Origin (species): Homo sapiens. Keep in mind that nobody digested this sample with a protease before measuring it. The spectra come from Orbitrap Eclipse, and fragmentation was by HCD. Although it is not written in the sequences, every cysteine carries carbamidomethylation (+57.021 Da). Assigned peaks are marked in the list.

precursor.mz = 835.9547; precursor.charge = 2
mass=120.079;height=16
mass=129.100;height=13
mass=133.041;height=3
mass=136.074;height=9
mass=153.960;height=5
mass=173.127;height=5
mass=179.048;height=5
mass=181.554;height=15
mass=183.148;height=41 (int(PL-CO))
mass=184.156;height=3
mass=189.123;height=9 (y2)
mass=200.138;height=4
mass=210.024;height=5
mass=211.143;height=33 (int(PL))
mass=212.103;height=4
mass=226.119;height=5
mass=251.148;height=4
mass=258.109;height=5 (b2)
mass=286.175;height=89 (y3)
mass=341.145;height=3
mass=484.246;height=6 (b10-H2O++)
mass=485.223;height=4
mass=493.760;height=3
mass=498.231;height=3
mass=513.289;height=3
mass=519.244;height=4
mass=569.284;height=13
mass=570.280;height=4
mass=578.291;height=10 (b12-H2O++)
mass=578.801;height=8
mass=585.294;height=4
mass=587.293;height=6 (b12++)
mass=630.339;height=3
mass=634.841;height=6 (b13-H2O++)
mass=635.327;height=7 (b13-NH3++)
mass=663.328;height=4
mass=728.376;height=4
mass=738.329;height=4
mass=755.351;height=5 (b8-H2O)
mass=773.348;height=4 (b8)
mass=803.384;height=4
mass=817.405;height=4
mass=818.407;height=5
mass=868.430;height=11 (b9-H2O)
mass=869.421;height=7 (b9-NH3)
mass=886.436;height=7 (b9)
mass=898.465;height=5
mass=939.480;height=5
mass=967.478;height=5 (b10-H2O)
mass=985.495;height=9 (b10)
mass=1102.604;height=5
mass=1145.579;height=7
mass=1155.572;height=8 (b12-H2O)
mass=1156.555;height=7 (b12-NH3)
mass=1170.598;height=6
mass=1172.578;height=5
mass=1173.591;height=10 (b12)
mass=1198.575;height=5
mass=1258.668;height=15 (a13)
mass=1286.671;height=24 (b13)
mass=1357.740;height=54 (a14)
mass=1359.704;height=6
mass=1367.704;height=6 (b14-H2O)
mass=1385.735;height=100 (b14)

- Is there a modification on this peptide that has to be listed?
  The answer is no.

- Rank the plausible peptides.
  EQGGSSRALVSTLVPLG
Estimated probability: 0.99

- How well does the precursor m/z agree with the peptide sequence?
  m/z (calc) = 835.9572; error = -3.0 ppm.

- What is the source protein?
  Polymeric immunoglobulin receptor (PIGR, P01833), residues 632 to 648.

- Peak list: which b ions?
  b2, b8, b9, b10, b12, b13 and b14.